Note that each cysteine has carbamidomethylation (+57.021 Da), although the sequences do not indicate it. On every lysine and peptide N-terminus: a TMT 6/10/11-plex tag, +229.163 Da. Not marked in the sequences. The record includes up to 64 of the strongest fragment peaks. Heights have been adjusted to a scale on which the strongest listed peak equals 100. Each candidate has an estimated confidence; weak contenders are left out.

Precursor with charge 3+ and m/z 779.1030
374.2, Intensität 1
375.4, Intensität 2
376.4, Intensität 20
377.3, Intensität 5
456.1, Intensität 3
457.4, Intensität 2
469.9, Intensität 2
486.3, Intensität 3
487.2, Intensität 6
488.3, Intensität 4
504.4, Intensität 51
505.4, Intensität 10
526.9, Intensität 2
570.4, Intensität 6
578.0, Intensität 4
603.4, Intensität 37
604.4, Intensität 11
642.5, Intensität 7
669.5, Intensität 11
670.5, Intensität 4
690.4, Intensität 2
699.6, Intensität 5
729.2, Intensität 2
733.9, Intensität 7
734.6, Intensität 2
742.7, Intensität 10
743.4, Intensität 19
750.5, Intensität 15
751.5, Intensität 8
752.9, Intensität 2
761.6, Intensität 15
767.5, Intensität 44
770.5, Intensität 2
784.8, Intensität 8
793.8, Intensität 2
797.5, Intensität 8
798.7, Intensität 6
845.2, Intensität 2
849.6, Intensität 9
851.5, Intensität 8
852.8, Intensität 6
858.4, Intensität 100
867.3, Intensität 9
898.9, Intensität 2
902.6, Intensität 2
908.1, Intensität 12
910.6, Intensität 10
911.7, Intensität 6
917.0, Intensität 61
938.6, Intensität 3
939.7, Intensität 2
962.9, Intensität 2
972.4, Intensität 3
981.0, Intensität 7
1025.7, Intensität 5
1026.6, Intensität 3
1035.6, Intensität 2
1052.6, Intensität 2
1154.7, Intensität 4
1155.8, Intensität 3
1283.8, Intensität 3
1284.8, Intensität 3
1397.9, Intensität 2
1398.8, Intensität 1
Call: VQIVQLDEENSTFVQK
Confidence: secure
Close rivals: none found
Modifications: only the fixed ones; Chemical formula: C98[13C]8H173N23[15N]2O33; Error: +1.5 ppm; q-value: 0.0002; Neutral mass: 2334.287 Da; Order not shown by the fragments: V1-Q2
Peak annotations:
374.2, Intensität 1 none
375.4, Intensität 2 none
376.4, Intensität 20 y1
377.3, Intensität 5 y1 M+1
456.1, Intensität 3 none
457.4, Intensität 2 b2
469.9, Intensität 2 none
486.3, Intensität 3 y2-H2O
487.2, Intensität 6 none
488.3, Intensität 4 none
504.4, Intensität 51 y2
505.4, Intensität 10 y2 M+1
526.9, Intensität 2 none
570.4, Intensität 6 b3
578.0, Intensität 4 b8 2+
603.4, Intensität 37 y3
604.4, Intensität 11 y3 M+1
642.5, Intensität 7 b9 2+
669.5, Intensität 11 b4
670.5, Intensität 4 b4 M+1
690.4, Intensität 2 none
699.6, Intensität 5 b10 2+
729.2, Intensität 2 none
733.9, Intensität 7 b11-H2O 2+
734.6, Intensität 2 none
742.7, Intensität 10 none
743.4, Intensität 19 b11 2+
750.5, Intensität 15 y4
751.5, Intensität 8 y4 M+1
752.9, Intensität 2 none
761.6, Intensität 15 none
767.5, Intensität 44 none
770.5, Intensität 2 none
784.8, Intensität 8 none
793.8, Intensität 2 none
797.5, Intensität 8 b5
798.7, Intensität 6 none
845.2, Intensität 2 none
849.6, Intensität 9 none
851.5, Intensität 8 y5
852.8, Intensität 6 none
858.4, Intensität 100 none
867.3, Intensität 9 b13 2+
898.9, Intensität 2 none
902.6, Intensität 2 none
908.1, Intensität 12 none
910.6, Intensität 10 b6
911.7, Intensität 6 b6 M+1
917.0, Intensität 61 b14 2+
938.6, Intensität 3 y6
939.7, Intensität 2 y6 M+1
962.9, Intensität 2 none
972.4, Intensität 3 none
981.0, Intensität 7 none
1025.7, Intensität 5 b7
1026.6, Intensität 3 b7 M+1
1035.6, Intensität 2 none
1052.6, Intensität 2 y7
1154.7, Intensität 4 b8
1155.8, Intensität 3 b8 M+1
1283.8, Intensität 3 b9
1284.8, Intensität 3 b9 M+1
1397.9, Intensität 2 none
1398.8, Intensität 1 none

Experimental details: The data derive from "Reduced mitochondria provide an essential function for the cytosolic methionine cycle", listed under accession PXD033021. Biological source: Paratrimastix pyriformis. Recorded for this sample: material: cells; tmt channels: differential centrifugation subcellular fractions (LOPIT). Digestion of the proteins employed trypsin. For these measurements the instrument was Orbitrap Fusion and fragmentation was done by CID. Fragment tolerance: 0.5 m/z.